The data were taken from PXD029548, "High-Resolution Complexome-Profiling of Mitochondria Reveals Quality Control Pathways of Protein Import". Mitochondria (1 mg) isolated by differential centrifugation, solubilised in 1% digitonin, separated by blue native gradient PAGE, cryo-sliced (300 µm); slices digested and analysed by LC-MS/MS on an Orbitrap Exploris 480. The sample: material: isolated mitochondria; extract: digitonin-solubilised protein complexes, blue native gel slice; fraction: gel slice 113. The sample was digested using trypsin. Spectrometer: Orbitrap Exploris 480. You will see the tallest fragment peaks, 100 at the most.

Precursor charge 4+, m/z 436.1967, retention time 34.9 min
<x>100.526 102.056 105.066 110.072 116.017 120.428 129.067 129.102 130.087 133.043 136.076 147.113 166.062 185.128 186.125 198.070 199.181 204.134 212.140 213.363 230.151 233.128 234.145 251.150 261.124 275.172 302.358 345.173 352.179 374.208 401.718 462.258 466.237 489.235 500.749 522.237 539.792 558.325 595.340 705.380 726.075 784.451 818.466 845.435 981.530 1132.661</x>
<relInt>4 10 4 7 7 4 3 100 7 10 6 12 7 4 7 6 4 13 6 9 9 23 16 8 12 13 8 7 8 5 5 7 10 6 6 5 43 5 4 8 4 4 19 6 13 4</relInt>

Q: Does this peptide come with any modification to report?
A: Yes. On the peptide: carbamidomethylation on C9 and carbamidomethylation on C12.

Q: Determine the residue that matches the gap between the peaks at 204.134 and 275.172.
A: For a gap of 71.038, the match is alanine (A), with residue mass 71.037.

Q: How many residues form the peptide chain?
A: Length: 15 residues.

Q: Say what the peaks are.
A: 147.113 is y1 +K, 204.134 is y2 +G, 275.172 is y3 +A, 522.237 is y5 +SC[Carbamidomethyl], 251.150 is b2 +IH, 352.179 is b6 2+, 401.718 is b7 2+ +V, 466.237 is b8 2+ +E, 129.102 is y1-H2O, 130.087 is y1-NH3, 186.125 is y2-H2O, 102.056 is imm. E, 110.072 is imm. H, 133.043 is imm. C(cam)

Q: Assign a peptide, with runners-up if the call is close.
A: {"IHVTHDVEC[Carbamidomethyl]ESC[Carbamidomethyl]AGK": "firm"}
Likely also present: TKPYLDKVESK/3 at m/z 436.58, with 230.151 is b2, 234.145 is y2, 462.258 is y4, 705.380 is y6, 818.466 is y7, 981.530 is y8